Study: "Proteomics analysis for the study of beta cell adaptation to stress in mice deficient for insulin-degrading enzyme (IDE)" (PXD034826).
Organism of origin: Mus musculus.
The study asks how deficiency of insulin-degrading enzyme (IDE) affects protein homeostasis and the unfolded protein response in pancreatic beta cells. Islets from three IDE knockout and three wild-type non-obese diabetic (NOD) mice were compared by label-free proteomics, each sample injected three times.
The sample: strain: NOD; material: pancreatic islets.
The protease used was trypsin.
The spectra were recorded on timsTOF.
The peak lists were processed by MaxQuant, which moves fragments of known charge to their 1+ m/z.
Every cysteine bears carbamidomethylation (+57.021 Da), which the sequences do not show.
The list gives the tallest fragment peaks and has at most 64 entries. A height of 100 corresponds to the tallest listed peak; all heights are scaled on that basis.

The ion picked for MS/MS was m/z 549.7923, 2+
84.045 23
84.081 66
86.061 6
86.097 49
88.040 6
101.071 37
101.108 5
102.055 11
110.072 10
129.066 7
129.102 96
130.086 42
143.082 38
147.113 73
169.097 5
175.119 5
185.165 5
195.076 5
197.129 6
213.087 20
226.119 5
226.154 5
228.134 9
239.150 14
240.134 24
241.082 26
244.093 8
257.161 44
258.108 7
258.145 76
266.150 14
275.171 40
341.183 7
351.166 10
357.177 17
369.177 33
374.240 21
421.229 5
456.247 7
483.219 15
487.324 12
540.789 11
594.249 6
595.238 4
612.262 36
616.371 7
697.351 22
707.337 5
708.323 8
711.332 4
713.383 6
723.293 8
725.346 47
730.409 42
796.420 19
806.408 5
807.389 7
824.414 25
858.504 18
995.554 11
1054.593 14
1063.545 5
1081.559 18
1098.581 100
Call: (pyro)-QEKENIINK 95%
Mods: cyclisation to pyroglutamate on the N-terminus; Bonds covered: 5 of 8; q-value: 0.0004; Organism: Mus musculus; Stretches of unproven order: Q1-E2, E4-N5, I7-N8
Ion assignments:
84.045 a1+
84.081 immonium K-NH3
86.097 immonium L/I
101.071 immonium Q
101.108 immonium K
102.055 immonium E
129.102 y1-H2O+
130.086 y1-NH3+
147.113 y1+
213.087 a2+
241.082 b2+
341.183 a3+
351.166 b3-H2O+
357.177 int(ENI)
369.177 b3+
374.240 y3+
487.324 y4+
540.789 precursor-H2O++
594.249 b5-H2O+
595.238 b5-NH3+
612.262 b5+
697.351 a6+
707.337 b6-H2O+
708.323 b6-NH3+
713.383 y6-NH3+
725.346 b6+
730.409 y6+
858.504 y7+
1098.581 precursor+